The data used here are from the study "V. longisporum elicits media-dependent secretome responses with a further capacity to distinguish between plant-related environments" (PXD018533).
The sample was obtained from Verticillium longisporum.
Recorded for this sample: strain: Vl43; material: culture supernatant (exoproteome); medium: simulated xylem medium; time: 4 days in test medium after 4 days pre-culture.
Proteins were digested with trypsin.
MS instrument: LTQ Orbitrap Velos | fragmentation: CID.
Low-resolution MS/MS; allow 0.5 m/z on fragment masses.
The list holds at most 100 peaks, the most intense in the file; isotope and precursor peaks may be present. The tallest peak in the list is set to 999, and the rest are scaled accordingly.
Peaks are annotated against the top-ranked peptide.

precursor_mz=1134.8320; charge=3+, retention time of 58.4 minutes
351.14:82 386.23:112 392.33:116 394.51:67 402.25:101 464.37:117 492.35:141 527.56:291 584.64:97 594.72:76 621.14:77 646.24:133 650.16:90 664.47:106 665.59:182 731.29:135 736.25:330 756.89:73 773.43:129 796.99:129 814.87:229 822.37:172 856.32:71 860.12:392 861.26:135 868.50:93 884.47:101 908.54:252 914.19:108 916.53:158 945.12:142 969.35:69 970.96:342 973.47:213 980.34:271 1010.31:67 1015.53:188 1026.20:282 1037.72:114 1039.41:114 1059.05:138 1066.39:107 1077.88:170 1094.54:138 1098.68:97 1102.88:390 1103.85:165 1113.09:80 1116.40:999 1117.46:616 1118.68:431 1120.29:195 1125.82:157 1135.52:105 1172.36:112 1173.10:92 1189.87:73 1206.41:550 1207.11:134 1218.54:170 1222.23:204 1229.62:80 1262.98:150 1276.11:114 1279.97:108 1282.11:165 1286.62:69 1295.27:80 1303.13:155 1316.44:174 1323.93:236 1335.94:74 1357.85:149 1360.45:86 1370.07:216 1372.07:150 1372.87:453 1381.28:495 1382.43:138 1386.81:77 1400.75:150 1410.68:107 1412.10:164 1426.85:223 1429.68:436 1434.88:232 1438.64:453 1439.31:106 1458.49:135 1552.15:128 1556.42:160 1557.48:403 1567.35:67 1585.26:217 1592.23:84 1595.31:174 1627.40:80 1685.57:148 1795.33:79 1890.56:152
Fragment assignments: 1116.40 is y21 2+, 1381.28 is y26 2+, 1438.64 is y27 2+, 1429.68 is y27-H2O 2+, 1557.48 is b30 2+, 736.25 is y6, 1026.20 is b20 2+, 980.34 is y8, 1426.85 is b28 2+, 1125.82 is b22 2+, 1890.56 is b19, 1059.05 is y19 2+, 1458.49 is b15, 1172.36 is b11, 1066.39 is b21-H2O 2+, 1360.45 is b27-H2O 2+, 1229.62 is b12, 756.89 is y13 2+, 1189.87 is y22 2+, 1286.62 is b13
Proposed peptide: NSVLLDPQTGFGGDGDDSDC[+57.0215]VTDGPFANYVNR (highly likely)
Elemental formula: C143H212N40O55S
Theoretical neutral mass: 3401.4742 Da
Mass error: -0.0 ppm
Share of listed intensity explained: 28%
Backbone bonds with an ion: 14 of 31
Observed mass: 3401.474 Da